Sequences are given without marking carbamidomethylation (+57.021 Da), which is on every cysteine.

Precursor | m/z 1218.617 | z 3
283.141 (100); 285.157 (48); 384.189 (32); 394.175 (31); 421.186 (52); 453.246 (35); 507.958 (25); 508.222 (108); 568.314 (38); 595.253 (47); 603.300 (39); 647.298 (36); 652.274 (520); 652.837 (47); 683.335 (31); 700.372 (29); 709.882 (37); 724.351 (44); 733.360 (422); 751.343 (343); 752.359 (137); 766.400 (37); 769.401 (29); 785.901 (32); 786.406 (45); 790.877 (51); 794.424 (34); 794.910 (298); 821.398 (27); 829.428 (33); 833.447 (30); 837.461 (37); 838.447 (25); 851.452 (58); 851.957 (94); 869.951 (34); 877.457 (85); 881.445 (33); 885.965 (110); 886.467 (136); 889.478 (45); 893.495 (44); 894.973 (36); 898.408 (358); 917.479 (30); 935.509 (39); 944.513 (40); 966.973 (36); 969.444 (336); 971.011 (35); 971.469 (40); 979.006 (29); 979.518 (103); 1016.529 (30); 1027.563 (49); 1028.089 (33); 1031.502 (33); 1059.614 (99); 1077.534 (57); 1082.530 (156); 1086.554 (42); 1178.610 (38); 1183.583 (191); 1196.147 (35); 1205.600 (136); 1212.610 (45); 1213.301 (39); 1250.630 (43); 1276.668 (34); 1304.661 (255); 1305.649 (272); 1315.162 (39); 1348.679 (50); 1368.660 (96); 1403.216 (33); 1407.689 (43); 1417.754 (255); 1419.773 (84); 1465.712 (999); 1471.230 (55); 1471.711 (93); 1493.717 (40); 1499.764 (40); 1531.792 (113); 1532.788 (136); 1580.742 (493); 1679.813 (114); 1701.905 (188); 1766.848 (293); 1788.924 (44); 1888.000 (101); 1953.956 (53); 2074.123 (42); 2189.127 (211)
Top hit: FTYPSRPDIQVLNGLSVSVDPGQTLAFVGSSGCGK
Est. probability: 99%
Alternative assignments: none
PTMs: only the fixed ones | Theoretical neutral mass: 3652.8195 Da | Matched intensity: 79% | Bond coverage: 23 of 34 | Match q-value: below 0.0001 | Protein: Bile salt export pump (Abcb11, Q9QY30) | Location: 1085-1119 | Protein's organism: Mus musculus | Order taken from the database: F1-P7, D8-I9, G22-Q23, G32-K35
Ion assignments:
y4	421.186
y5	508.222
y6	595.253
y7	652.274
y8	751.343
y9	898.408
y10	969.444
y11	1082.530
y12	1183.583
y14	1368.660
y15	1465.712
y15^2	733.360
y16	1580.742
y16^2	790.877
y17	1679.813
y18	1766.848
y28^2	1403.216
b9	1077.534
b10	1205.600
b10^2	603.300
b11	1304.661
b11^2	652.837
b12	1417.754
b13	1531.792
b13^2	766.400
b14^2	794.910
b15	1701.905
b15^2	851.452
b16	1788.924
b16^2	894.973
b17	1888.000
b17^2	944.513
b19	2074.123
b20	2189.127
y15-H2O^2	724.351
b3-H2O	394.175
b12-H2O^2	700.372
b14-H2O^2	785.901
b14-NH3^2	786.406
b16-H2O^2	885.965
b16-NH3^2	886.467
b17-H2O^2	935.509
b18-H2O^2	979.006
b18-NH3^2	979.518
b20-NH3^2	1086.554
a3	384.189
a11	1276.668
prec-H2O^3	1212.610
internal-PGQ	283.141
internal-LNG	285.157
internal-PGQTLA	568.314
b15^2 iso1	851.957
b13 iso1	1532.788

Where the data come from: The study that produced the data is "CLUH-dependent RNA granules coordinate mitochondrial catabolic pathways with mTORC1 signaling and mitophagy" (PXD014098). The sample analysed here came from Mus musculus. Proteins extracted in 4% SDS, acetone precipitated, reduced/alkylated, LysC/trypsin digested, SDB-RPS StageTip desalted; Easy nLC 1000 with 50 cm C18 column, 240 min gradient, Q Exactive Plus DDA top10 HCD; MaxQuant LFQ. Protease used: trypsin. Fragmentation was done with HCD.